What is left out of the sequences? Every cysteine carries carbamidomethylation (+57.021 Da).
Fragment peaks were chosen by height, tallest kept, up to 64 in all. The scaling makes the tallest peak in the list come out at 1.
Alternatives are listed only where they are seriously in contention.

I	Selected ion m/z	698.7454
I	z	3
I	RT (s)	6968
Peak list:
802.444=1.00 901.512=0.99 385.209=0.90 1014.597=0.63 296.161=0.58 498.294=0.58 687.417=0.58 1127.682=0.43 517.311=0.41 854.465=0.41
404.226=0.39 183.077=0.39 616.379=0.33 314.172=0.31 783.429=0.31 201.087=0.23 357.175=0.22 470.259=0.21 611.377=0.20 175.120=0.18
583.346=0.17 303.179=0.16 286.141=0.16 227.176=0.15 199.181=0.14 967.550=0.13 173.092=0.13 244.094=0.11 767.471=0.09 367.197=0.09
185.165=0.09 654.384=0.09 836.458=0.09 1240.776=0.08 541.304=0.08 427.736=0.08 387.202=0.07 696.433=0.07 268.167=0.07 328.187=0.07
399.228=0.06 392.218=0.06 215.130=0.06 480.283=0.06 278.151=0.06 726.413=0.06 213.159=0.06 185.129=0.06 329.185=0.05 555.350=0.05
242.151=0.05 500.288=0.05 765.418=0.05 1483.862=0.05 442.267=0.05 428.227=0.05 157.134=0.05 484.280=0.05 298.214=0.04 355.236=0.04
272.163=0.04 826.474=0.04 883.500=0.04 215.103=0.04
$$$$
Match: not identified
Neutral mass: 2093.214 Da

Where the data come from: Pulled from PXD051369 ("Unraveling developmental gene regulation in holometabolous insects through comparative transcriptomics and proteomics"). The sample comes from Bombyx mori. The sample: material: whole animal; time: pupa, day 3 post-pupation; stage: pupa. Proteolytic enzyme: trypsin. Setup: Orbitrap Exploris 480, HCD.